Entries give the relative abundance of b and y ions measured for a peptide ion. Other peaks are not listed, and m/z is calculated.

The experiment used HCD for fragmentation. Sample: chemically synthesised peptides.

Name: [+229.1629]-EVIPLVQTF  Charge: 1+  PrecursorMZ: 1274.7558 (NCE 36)
166.086;2 [y1],
267.134;1 [y2],
359.213;58 [b1],
395.193;1 [y3],
458.281;100 [b2],
571.365;68 [b3],
668.418;9 [b4],
704.398;3 [y6],
781.502;19 [b5],
880.570;5 [b6],
1008.629;2 [b7]

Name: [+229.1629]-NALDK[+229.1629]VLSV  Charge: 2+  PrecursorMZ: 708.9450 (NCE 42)
205.118;6 [y2],
344.213;84 [b1],
415.250;69 [b2],
500.813;66 [b5 2+],
501.823;6 [y7 2+],
528.334;37 [b3],
550.347;52 [b6 2+],
606.889;24 [b7 2+],
643.361;100 [b4],
650.405;9 [b8 2+],
774.529;26 [y5],
889.556;7 [y6],
1000.619;2 [b5],
1002.640;5 [y7],
1073.677;5 [y8]

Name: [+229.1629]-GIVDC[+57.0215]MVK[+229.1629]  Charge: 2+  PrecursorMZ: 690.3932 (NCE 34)
287.192;32 [b1],
376.276;100 [y1],
400.276;43 [b2],
475.344;20 [y2],
499.344;24 [b3],
606.385;10 [y3],
614.371;73 [b4],
766.415;59 [y4],
774.402;14 [b5],
881.442;23 [y5],
905.442;19 [b6],
980.511;23 [y6],
1004.511;24 [b7],
1093.595;6 [y7]

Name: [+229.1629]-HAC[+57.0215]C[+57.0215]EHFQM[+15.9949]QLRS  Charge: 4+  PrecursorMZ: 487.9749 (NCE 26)
184.118;22 [b1 2+],
299.652;11 [b3 2+],
342.148;11 [b6 3+],
367.229;67 [b1],
375.235;22 [y3],
391.171;11 [b7 3+],
433.857;67 [b8 3+],
438.266;11 [b2],
463.232;33 [y7 2+],
482.869;22 [b9 3+],
503.294;33 [y4],
504.544;11 [y11 3+],
512.718;100 [b6 2+],
528.224;22 [y12 3+],
650.329;33 [y5],
676.298;33 [y10 2+],
756.313;22 [y11 2+],
778.388;22 [y6],
887.370;11 [b5]

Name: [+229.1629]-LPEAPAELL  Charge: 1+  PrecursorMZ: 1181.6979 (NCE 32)
132.102;2 [y1],
245.186;1 [y2],
343.254;100 [b1],
374.229;2 [y3],
440.307;6 [b2],
445.266;1 [y4],
542.318;23 [y5],
569.350;54 [b3],
640.387;54 [b4],
737.440;2 [b5],
808.477;4 [b6],
839.451;11 [y8],
937.519;10 [b7],
1050.603;2 [b8]

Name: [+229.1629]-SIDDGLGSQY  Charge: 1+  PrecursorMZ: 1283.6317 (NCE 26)
317.202;5 [b1],
430.286;11 [b2],
545.313;37 [b3],
624.299;1 [y6],
660.340;100 [b4],
717.362;14 [b5],
830.446;40 [b6],
854.353;1 [y8],
887.467;22 [b7],
967.437;2 [y9],
974.499;25 [b8],
1102.558;42 [b9]

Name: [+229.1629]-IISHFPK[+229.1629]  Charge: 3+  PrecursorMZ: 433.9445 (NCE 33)
237.168;18 [y2 2+],
310.702;2 [y3 2+],
340.718;29 [b4 2+],
343.254;6 [b1],
376.276;27 [y1],
414.252;2 [b5 2+],
456.338;12 [b2],
473.328;100 [y2],
543.370;49 [b3],
620.397;6 [y3],
680.429;16 [b4]

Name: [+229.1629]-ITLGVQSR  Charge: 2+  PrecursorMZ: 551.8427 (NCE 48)
175.119;86 [y1],
262.151;23 [y2],
343.254;58 [b1],
390.210;10 [y3],
444.302;63 [b2],
489.278;4 [y4],
546.299;16 [y5],
557.386;28 [b3],
614.407;100 [b4],
659.383;11 [y6],
713.476;12 [b5],
760.431;18 [y7],
841.534;2 [b6]

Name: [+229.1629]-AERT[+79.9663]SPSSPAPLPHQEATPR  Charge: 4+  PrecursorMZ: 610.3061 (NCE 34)
175.119;13 [y1],
272.172;15 [y2],
293.679;6 [b3 2+],
373.219;3 [y3],
384.186;15 [b4 2+],
419.712;32 [y7 2+],
427.702;4 [b5 2+],
430.250;5 [b2],
444.257;13 [y4],
468.238;52 [y8 2+],
519.745;3 [b7 2+],
528.943;2 [y15 3+],
563.261;25 [b8 2+],
573.299;38 [y5],
579.956;3 [b14 3+],
608.825;2 [y11 2+],
647.306;100 [b10 2+],
657.352;8 [y12 2+],
695.832;11 [b11 2+],
701.358;67 [y6],
752.374;30 [b12 2+],
836.426;3 [y16 2+],
838.417;29 [y7],
935.469;50 [y8],
1048.553;4 [y9],
1145.606;7 [y10],
1216.643;2 [y11]

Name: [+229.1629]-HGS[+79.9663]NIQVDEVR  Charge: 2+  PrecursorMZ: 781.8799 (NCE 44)
175.119;93 [y1],
274.187;100 [y2],
367.229;36 [b1],
403.230;78 [y3],
424.251;10 [b2],
518.257;13 [y4],
617.325;9 [y5],
745.384;8 [y6],
858.468;5 [y7],
972.511;7 [y8]